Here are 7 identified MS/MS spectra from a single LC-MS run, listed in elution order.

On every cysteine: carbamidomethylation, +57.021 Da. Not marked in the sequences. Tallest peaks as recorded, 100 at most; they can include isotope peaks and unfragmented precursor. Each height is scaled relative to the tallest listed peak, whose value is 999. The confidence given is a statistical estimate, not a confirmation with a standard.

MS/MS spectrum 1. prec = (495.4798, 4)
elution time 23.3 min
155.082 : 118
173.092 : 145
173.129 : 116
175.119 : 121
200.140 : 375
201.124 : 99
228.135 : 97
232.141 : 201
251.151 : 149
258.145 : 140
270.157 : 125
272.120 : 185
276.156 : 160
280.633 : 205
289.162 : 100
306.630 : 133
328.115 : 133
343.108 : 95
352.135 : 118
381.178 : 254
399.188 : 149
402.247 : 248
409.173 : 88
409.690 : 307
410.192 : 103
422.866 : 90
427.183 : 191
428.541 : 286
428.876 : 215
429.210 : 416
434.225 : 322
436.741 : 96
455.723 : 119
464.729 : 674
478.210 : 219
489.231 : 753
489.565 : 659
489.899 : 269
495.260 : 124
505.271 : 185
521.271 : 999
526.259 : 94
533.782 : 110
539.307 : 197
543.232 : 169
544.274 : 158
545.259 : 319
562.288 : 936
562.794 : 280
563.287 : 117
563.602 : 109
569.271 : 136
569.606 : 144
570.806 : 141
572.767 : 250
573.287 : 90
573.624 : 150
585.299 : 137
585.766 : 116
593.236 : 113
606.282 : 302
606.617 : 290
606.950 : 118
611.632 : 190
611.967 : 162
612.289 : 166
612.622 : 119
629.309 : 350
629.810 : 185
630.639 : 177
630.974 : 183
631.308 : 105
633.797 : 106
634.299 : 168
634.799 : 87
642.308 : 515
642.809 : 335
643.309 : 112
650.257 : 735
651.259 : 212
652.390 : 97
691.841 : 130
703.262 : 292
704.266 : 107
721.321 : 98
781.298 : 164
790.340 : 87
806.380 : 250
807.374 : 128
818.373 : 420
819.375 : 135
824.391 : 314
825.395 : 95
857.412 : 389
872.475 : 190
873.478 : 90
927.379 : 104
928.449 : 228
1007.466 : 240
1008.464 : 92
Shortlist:
1. GSEEGHVLSQHPGQMEEK, probability 99%
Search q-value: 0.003 | Order not fixed by the main ion series: G1-S2, G5-H6, S9-H11, G13-E16, E17-K18
Fragment ions:
  258.145 y2-H2O
  276.156 y2
  409.690 y7²⁺
  410.192 y7²⁺ M+1
  428.541 y11³⁺
  428.876 y11³⁺ M+1
  526.259 y14³⁺
  569.271 y15³⁺
  569.606 y15³⁺ M+1
  585.766 y10²⁺
  612.289 y16³⁺
  612.622 y16³⁺ M+1
  633.797 y11-NH3²⁺
  642.308 y11²⁺
  642.809 y11²⁺ M+1
  643.309 y11²⁺ M+2
  691.841 y12²⁺
  721.321 y6
  818.373 y7
  819.375 y7 M+1
Probable second peptide in the scan: HYQNCMGDMDGR, charge 3, m/z 495.19; its peaks: y1 175.119, y2 232.141, y4 478.210, b4 543.232, y5 593.236, y6 650.257, b5 703.262, y7 781.298

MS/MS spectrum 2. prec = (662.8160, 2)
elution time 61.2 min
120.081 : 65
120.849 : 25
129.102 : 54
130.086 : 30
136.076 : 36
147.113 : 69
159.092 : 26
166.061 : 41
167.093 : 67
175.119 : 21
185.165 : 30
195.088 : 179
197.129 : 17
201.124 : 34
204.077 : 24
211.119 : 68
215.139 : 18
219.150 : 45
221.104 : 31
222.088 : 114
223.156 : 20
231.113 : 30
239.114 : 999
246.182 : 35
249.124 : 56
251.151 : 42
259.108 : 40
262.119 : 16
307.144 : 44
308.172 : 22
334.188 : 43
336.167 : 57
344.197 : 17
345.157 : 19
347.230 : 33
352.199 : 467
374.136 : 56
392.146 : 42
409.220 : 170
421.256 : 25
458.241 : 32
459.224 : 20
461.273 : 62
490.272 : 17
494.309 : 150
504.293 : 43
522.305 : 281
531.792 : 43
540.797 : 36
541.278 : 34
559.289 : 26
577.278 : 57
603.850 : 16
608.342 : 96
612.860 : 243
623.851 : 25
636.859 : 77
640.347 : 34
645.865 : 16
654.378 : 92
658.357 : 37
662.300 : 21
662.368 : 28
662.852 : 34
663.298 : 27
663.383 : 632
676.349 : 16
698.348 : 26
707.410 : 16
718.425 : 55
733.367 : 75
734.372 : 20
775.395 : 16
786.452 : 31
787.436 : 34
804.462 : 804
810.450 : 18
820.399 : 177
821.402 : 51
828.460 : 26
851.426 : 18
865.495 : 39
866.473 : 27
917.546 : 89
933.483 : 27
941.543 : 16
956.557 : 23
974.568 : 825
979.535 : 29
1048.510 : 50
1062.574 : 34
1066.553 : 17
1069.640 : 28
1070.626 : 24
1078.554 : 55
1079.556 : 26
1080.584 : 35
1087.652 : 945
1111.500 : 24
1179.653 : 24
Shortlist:
1. EFDISGVGNVCK, probability 90%
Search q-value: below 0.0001 | Order not fixed by the main ion series: E1-F2, G8-V10
Fragment ions:
  120.081 imm F
  129.102 y1-H2O
  130.086 y1-NH3
  147.113 y1
  249.124 a2
  259.108 b2-H2O
  307.144 y2
  374.136 b3-H2O
  392.146 b3
  458.241 y9-H2O²⁺
  577.278 y5
  676.349 y6
  733.367 y7
  734.372 y7 M+1
  820.399 y8
  821.402 y8 M+1
  933.483 y9
  1048.510 y10
Probable second peptide in the scan: THLGLPVFNTVK, charge 2, m/z 663.38; its peaks: b2 239.114, y2 246.182, y3 347.230, b3 352.199, b4 409.220, y4 461.273, b5 522.305, y5 608.342, y6 707.410, b7 718.425, y7 804.462, b8 865.495, y8 917.546, y9 974.568, b9 979.535, b10 1080.584, y10 1087.652, b11 1179.653

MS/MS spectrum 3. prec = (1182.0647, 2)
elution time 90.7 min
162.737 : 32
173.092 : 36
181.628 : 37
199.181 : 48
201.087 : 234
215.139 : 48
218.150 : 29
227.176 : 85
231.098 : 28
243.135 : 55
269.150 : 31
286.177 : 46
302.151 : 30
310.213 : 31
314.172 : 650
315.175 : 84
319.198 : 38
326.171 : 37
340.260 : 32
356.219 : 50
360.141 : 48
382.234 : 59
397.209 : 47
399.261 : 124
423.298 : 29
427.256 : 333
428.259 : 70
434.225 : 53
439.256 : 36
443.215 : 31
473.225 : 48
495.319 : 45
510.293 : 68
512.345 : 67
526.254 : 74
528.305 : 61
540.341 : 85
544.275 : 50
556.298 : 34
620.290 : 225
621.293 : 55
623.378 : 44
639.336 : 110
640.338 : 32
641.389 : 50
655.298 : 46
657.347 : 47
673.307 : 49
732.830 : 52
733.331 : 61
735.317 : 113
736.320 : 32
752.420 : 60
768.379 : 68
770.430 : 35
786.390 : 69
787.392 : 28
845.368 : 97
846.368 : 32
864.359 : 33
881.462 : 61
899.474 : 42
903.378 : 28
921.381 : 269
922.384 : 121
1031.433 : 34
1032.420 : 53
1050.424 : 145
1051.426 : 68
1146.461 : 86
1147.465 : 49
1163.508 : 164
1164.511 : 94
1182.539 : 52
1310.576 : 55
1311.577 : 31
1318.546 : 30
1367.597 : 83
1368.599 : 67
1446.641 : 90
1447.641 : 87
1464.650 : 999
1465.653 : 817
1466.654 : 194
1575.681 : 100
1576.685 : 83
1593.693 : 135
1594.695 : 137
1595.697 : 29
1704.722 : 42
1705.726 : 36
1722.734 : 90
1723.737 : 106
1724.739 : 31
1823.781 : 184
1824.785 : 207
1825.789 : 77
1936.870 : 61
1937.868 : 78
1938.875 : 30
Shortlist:
1. AELLLTEEPGFLEGEDGEDTAK, probability 99%
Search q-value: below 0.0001 | Order not fixed by the main ion series: A1-E2, G17-E18, A21-K22
Fragment ions:
  173.092 a2
  199.181 int LL-CO
  201.087 b2
  215.139 int LT
  218.150 y2
  227.176 int LL
  231.098 int TE
  243.135 int EL
  286.177 a3
  302.151 int PGF
  314.172 b3
  315.175 b3 M+1
  319.198 y3
  340.260 int LLL
  356.219 int ELL
  360.141 int TEE
  399.261 a4
  427.256 b4
  428.259 b4 M+1
  434.225 y4
  473.225 int LTEE
  512.345 a5
  540.341 b5
  544.275 int PGFLE
  620.290 y6
  621.293 y6 M+1
  623.378 b6-H2O
  641.389 b6
  732.830 y14²⁺
  733.331 y14²⁺ M+1
  735.317 y7
  736.320 y7 M+1
  752.420 b7-H2O
  770.430 b7
  864.359 y8
  881.462 b8-H2O
  899.474 b8
  903.378 y9-H2O
  921.381 y9
  922.384 y9 M+1
  1032.420 y10-H2O
  1050.424 y10
  1051.426 y10 M+1
  1163.508 y11
  1164.511 y11 M+1
  1310.576 y12
  1311.577 y12 M+1
  1367.597 y13
  1368.599 y13 M+1
  1446.641 y14-H2O
  1447.641 y14-H2O M+1
  1464.650 y14
  1465.653 y14 M+1
  1466.654 y14 M+2
  1575.681 y15-H2O
  1576.685 y15-H2O M+1
  1593.693 y15
  1594.695 y15 M+1
  1595.697 y15 M+2
  1704.722 y16-H2O
  1705.726 y16-H2O M+1
  1722.734 y16
  1723.737 y16 M+1
  1724.739 y16 M+2
  1823.781 y17
  1824.785 y17 M+1
  1825.789 y17 M+2
  1936.870 y18
  1937.868 y18 M+1
  1938.875 y18 M+2

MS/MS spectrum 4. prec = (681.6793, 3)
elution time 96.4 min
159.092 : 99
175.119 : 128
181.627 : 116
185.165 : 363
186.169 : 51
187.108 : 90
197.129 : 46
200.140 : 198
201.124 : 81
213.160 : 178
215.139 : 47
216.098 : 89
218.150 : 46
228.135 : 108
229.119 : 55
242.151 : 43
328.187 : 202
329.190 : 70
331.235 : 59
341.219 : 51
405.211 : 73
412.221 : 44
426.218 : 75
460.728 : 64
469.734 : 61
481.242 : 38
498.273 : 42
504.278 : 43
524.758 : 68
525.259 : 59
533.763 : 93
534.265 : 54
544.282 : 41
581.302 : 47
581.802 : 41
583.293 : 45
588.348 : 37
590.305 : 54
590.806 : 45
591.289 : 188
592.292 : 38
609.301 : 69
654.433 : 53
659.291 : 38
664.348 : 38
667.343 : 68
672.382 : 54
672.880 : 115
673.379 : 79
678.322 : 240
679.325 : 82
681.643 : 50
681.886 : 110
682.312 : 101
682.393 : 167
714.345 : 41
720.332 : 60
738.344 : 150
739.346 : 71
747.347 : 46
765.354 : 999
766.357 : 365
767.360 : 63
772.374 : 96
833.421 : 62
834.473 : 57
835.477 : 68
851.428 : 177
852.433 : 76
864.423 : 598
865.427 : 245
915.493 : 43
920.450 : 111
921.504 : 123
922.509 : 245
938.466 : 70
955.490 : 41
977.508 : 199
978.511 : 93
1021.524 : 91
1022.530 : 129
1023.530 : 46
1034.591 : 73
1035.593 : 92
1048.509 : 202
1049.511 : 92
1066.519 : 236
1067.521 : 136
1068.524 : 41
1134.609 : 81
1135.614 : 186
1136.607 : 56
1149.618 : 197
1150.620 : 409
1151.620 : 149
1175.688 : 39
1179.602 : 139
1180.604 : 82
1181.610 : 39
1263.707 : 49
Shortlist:
1. ETHLQELSQLVSSWTER, probability 99%
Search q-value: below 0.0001 | Protein match: Kinesin-like protein KIF11 (LOC113839111, A0A9J7HDL4) | Order not fixed by the main ion series: E1-L4, T15-E16
Fragment ions:
  159.092 imm W
  175.119 y1
  187.108 int VS
  201.124 int LS
  216.098 int SQ
  242.151 int LQ
  341.219 int QLV
  405.211 y3
  426.218 b7²⁺
  460.728 b8-H2O²⁺
  469.734 b8²⁺
  481.242 b4
  524.758 b9-H2O²⁺
  525.259 b9-H2O²⁺ M+1
  533.763 b9²⁺
  534.265 b9²⁺ M+1
  544.282 y9-H2O²⁺
  581.302 b10-H2O²⁺
  581.802 b10-H2O²⁺ M+1
  590.305 b10²⁺
  590.806 b10²⁺ M+1
  591.289 y4
  592.292 y4 M+1
  609.301 b5
  678.322 y5
  679.325 y5 M+1
  720.332 b6-H2O
  738.344 b6
  739.346 b6 M+1
  747.347 y6-H2O
  765.354 y6
  766.357 y6 M+1
  767.360 y6 M+2
  833.421 b7-H2O
  851.428 b7
  852.433 b7 M+1
  864.423 y7
  865.427 y7 M+1
  920.450 b8-H2O
  938.466 b8
  977.508 y8
  978.511 y8 M+1
  1048.509 b9-H2O
  1049.511 b9-H2O M+1
  1066.519 b9
  1067.521 b9 M+1
  1068.524 b9 M+2
  1179.602 b10
  1180.604 b10 M+1
  1181.610 b10 M+2
Probable second peptide in the scan: VLDLSNFEILAK, charge 2, m/z 681.39; its peaks: b2 213.160, y2 218.150, b3 328.187, y3 331.235, y7 834.473, y8 921.504, y9 1034.591, y10 1149.618

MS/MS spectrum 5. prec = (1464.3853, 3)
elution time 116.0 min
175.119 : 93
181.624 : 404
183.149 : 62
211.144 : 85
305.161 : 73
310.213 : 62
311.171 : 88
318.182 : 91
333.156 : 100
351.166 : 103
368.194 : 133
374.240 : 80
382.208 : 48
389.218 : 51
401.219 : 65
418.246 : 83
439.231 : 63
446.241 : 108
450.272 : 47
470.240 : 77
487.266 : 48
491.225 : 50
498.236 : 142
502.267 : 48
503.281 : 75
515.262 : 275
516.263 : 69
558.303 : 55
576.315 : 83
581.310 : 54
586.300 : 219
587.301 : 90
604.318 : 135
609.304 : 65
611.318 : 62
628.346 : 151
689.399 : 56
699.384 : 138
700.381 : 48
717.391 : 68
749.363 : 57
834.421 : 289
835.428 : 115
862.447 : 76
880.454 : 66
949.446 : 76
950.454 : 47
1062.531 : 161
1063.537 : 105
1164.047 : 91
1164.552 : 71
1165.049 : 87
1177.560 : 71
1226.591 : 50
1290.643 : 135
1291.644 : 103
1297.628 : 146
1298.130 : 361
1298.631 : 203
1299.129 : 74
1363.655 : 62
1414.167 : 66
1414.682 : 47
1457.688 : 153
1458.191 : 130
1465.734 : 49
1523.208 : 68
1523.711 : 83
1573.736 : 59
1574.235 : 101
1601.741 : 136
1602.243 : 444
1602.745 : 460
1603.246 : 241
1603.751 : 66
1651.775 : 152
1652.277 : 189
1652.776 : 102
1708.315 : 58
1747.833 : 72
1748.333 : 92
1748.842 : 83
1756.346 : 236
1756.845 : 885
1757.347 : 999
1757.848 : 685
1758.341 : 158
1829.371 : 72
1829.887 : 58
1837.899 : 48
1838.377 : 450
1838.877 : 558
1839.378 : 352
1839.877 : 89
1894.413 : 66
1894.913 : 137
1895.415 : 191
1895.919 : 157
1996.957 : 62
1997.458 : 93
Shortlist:
1. ASIGAGFIYPLVGTMSTMPGLPTRPCFYDIDLDTETEQVK, probability 90%
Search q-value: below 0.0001 | Protein match: Monofunctional C1-tetrahydrofolate synthase, mitochondrial (Mthfd1l, G3GU10) | Order not fixed by the main ion series: A1-I8, P10-V12, G13-M18, P19-L21, P22-D29, T34-E35, Q38-K40
Fragment ions:
  310.213 int PLV
  311.171 b4-H2O
  318.182 int GFI
  333.156 int GAGF
  374.240 y3
  382.208 b5-H2O
  389.218 int AGFI
  439.231 b6-H2O
  503.281 y4
  586.300 b7-H2O
  587.301 b7-H2O M+1
  689.399 a8
  699.384 b8-H2O
  700.381 b8-H2O M+1
  717.391 b8
  834.421 y7
  835.428 y7 M+1
  862.447 b9-H2O
  880.454 b9
  949.446 y8
  950.454 y8 M+1
  1062.531 y9
  1063.537 y9 M+1
  1164.047 y19²⁺
  1164.552 y19²⁺ M+1
  1165.049 y19²⁺ M+2
  1177.560 y10
  1290.643 y11
  1291.644 y11 M+1
  1297.628 y22²⁺
  1298.130 y22²⁺ M+1
  1298.631 y22²⁺ M+2
  1299.129 y22²⁺ M+3
  1601.741 y28²⁺
  1602.243 y28²⁺ M+1
  1602.745 y28²⁺ M+2
  1603.246 y28²⁺ M+3
  1747.833 y31-NH3²⁺
  1748.333 y31-NH3²⁺ M+1
  1748.842 y31-NH3²⁺ M+2
  1756.346 y31²⁺
  1756.845 y31²⁺ M+1
  1757.347 y31²⁺ M+2
  1757.848 y31²⁺ M+3
  1829.371 y32-NH3²⁺
  1829.887 y32-NH3²⁺ M+1
  1894.413 b35²⁺
  1894.913 b35²⁺ M+1
  1895.415 b35²⁺ M+2
  1895.919 b35²⁺ M+3

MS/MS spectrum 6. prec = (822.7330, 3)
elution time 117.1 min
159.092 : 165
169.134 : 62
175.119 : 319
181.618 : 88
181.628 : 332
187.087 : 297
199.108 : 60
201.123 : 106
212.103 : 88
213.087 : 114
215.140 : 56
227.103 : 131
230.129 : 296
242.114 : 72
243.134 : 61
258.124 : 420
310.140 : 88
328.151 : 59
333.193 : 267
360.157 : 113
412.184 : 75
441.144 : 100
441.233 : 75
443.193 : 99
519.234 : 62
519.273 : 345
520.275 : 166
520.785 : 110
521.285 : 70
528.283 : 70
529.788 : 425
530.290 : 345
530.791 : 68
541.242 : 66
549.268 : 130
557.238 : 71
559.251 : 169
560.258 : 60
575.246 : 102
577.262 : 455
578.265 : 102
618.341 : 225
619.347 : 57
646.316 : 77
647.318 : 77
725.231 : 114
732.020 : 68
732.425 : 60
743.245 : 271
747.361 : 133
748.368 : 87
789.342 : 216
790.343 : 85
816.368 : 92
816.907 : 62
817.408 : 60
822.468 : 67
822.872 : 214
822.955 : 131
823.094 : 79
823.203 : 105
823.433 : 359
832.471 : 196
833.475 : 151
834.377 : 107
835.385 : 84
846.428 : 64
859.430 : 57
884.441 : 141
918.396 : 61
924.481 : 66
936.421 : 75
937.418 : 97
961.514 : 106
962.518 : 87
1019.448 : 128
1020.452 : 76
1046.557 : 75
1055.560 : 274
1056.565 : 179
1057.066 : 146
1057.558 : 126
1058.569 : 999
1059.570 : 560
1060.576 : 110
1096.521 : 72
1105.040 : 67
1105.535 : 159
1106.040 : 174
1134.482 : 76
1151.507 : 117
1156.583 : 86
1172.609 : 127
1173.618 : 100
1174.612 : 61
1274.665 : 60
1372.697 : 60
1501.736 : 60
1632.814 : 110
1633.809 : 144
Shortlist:
1. AWPGSSTFPDFTNPETLVWWK, probability 90%
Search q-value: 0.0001 | Order not fixed by the main ion series: A1-W2, P3-F8, P9-T12, T16-L17, W20-K21
Fragment ions:
  159.092 imm W
  230.129 a2
  242.114 int PGS
  258.124 b2
  310.140 int PET-H2O
  328.151 int PET
  333.193 y2
  360.157 int FPD
  441.233 int PETL
  519.273 y3
  520.275 y3 M+1
  520.785 y8-H2O²⁺
  521.285 y8-H2O²⁺ M+1
  529.788 y8²⁺
  530.290 y8²⁺ M+1
  530.791 y8²⁺ M+2
  575.246 int PDFTN
  577.262 int PGSSTF
  578.265 int PGSSTF M+1
  618.341 y4
  619.347 y4 M+1
  816.368 b8-H2O
  816.907 y13²⁺
  817.408 y13²⁺ M+1
  832.471 y6
  833.475 y6 M+1
  834.377 b8
  835.385 b8 M+1
  961.514 y7
  962.518 y7 M+1
  1058.569 y8
  1059.570 y8 M+1
  1060.576 y8 M+2
  1096.521 y19-NH3²⁺
  1105.040 y19²⁺
  1105.535 y19²⁺ M+1
  1106.040 y19²⁺ M+2
  1172.609 y9
  1173.618 y9 M+1
  1174.612 y9 M+2
  1632.814 y13
  1633.809 y13 M+1

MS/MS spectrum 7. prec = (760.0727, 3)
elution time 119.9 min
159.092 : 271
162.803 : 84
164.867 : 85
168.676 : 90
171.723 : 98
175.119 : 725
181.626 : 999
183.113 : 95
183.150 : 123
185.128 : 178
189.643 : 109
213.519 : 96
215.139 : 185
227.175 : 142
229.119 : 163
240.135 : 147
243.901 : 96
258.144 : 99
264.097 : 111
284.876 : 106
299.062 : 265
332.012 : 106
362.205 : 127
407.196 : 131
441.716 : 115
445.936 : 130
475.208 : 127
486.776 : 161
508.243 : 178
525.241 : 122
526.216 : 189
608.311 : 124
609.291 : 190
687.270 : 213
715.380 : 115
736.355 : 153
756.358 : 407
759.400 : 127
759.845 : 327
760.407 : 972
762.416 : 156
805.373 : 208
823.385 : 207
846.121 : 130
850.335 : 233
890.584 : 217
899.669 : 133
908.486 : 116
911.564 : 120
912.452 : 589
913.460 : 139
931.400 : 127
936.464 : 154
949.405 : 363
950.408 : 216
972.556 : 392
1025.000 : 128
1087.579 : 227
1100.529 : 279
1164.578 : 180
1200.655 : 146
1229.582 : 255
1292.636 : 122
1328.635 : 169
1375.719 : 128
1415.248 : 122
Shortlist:
1. AAPPTDDPLSLLDPLWTLNKT, probability 90%
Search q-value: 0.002 | Order not fixed by the main ion series: A1-P3, P4-L11, P14-L15, W16-L18, N19-T21
Fragment ions:
  159.092 imm W
  240.135 b3
  362.205 y3
  486.776 y8²⁺
  762.416 y6
  972.556 y8
  1087.579 y9
  1200.655 y10

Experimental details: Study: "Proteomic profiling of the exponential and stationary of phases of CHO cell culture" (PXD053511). This one is from Cricetulus griseus. Sample conditions: strain: CHO-K1GS (non-antibody producing); material: cell pellet; medium: CD FortiCHO with 4 mM L-glutamine; treatment: cycloheximide before harvest; dose: 100 µg/ml for 5 min; time: 96 h (exponential phase). Proteolysis: trypsin. Fragment spectra were generated by HCD and measured on Orbitrap Eclipse.